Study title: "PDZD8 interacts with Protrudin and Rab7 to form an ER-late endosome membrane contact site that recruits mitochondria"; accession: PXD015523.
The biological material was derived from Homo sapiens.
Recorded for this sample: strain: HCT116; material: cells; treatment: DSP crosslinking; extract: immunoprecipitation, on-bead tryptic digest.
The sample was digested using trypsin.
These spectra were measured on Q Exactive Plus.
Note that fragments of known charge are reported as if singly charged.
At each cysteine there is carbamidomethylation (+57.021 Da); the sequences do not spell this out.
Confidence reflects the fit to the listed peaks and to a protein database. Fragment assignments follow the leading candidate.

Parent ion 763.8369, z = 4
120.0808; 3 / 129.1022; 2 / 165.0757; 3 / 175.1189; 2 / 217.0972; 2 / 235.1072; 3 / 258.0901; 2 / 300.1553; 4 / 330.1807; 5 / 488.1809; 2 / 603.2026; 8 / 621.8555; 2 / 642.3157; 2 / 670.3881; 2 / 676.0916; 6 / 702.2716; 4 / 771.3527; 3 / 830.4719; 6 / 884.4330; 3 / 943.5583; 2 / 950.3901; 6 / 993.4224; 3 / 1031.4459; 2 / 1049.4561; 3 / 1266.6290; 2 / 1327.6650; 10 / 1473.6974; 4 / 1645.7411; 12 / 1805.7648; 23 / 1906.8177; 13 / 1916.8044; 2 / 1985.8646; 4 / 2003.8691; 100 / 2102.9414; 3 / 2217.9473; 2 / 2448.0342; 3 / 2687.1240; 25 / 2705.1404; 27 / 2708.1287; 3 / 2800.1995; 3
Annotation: 175.1189 -> y1, 642.3157 -> y5, 771.3527 -> y6, 884.4330 -> y7, 1473.6974 -> y12, 1645.7411 -> y14, 1805.7648 -> y15, 1906.8177 -> y16, 2003.8691 -> y17, 2102.9414 -> y18, 2217.9473 -> y19, 2448.0342 -> y21, 2705.1404 -> y23, 235.1072 -> b2, 950.3901 -> b8, 1049.4561 -> b9, 1985.8646 -> y17-H2O, 993.4224 -> y17-H2O++, 2687.1240 -> y23-H2O, 2800.1995 -> y24-H2O, 217.0972 -> b2-H2O, 330.1807 -> b3-H2O, 1031.4459 -> b9-H2O, 258.0901 -> internal PC, 488.1809 -> internal PCTE, 603.2026 -> internal PCTED, 702.2716 -> internal PCTEDV, 120.0808 -> imm F
Best match: FSLPCTEDVPTCGDSCDKVLECGIHR, confident, 99%
Modifications: only the fixed ones
Calculated mass: 3051.3195 Da
Mass error: -0.3 ppm
Cleavages seen: 14 of 25
Protein: NF-X1-type zinc finger protein NFXL1 (NFXL1, Q6ZNB6)
Protein positions: 403-428
Protein's organism: Homo sapiens
Observed mass: 3051.318 Da